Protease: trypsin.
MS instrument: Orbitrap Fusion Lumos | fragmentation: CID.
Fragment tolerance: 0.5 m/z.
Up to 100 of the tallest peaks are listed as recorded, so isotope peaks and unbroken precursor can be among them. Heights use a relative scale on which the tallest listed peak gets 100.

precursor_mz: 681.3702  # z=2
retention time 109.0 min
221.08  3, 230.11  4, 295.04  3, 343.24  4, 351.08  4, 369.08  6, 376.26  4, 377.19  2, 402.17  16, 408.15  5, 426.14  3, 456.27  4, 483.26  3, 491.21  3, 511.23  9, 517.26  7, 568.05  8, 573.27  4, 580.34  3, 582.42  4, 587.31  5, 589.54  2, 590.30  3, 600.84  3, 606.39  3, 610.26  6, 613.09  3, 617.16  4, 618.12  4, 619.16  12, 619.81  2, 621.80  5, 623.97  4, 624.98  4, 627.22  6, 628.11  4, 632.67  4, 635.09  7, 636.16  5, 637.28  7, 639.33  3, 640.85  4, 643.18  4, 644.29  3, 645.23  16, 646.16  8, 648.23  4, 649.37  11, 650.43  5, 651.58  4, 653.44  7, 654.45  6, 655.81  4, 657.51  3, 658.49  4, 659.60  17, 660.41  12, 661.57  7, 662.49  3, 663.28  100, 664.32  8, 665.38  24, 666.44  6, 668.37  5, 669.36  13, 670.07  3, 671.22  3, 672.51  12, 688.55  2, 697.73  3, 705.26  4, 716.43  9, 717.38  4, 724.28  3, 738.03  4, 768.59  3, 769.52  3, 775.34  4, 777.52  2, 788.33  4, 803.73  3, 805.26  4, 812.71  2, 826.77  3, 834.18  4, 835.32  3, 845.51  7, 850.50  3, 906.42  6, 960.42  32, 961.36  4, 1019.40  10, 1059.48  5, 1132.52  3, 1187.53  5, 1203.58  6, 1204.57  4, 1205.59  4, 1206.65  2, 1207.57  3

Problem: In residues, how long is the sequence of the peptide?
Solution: 9 amino acid residues.

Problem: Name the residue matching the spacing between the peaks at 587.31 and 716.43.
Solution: The gap amounts to 129.12; the matching residue is glutamate (E) at residue mass 129.04.

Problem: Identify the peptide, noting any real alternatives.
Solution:
  [TMT6plex]-LLMEEDVQR [0.99]

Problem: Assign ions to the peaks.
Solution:
y3+ 402.17
y4+ 517.26
y6+ 775.34
y7+ 906.42
y8+ 1019.40
b1+ 343.24
b2+ 456.27
b3+ 587.31
b4+ 716.43
b6+ 960.42
b7+ 1059.48
b8+ 1187.53
prec-H2O++ 672.51
b4+ isotope 717.38
b6+ isotope 961.36

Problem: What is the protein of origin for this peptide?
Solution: Laminin subunit beta-3 (Lamb3, Q61087), residues 875 to 883.

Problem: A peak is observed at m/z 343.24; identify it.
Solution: m/z 343.24 is assigned as b1+, that is, the first residue (L), charge 1+.

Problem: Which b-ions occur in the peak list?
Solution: b1, b2, b3, b4, b6, b7 and b8.

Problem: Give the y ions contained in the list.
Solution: y3, y4, y6, y7 and y8.